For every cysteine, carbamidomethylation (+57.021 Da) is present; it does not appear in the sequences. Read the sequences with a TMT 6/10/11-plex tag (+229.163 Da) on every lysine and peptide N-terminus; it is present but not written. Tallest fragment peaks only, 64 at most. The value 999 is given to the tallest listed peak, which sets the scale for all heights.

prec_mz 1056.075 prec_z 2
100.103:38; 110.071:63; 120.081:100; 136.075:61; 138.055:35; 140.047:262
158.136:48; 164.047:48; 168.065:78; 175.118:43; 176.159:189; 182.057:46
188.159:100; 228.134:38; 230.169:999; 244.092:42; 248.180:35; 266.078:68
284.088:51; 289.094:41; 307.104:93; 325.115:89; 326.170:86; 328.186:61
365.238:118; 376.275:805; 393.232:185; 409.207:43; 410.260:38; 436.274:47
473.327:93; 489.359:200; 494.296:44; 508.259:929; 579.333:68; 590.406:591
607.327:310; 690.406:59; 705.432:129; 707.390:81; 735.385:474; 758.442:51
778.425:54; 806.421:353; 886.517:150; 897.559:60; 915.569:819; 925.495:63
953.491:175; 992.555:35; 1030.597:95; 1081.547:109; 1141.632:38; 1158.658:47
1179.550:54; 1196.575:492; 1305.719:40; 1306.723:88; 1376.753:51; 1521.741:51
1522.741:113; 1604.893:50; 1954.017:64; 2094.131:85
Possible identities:
1. YDVQAFQDPLDTIK	99%
Monoisotopic mass: 2110.1352 Da; Cleavages seen: 12 of 13; Protein's organism: Nematostella vectensis; Stretches of unproven order: P9-L10
Fragment ions: 120.081: immonium F | 136.075: immonium Y | 228.134: internal VQ | 230.169: whole tag | 244.092: internal QD | 326.170: internal DPL | 365.238: a1 | 376.275: y1 | 393.232: b1 | 489.359: y2 | 508.259: b2 | 579.333: a3 | 590.406: y3 | 607.327: b3 | 705.432: y4 | 707.390: a4 | 735.385: b4 | 778.425: a5 | 806.421: b5 | 897.559: y6-18 | 915.569: y6 | 925.495: a6 | 953.491: b6 | 1030.597: y7 | 1081.547: b7 | 1141.632: y8-17 | 1158.658: y8 | 1179.550: b8-17 | 1196.575: b8 | 1305.719: y9 | 1376.753: y10 | 1521.741: b11

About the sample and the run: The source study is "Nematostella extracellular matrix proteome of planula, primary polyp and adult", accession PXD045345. The sample under study is from Nematostella vectensis. Sample conditions: material: decellularized mesoglea (extracellular matrix). The peptides come from proteins digested with trypsin. Mass spectrometer: Q Exactive.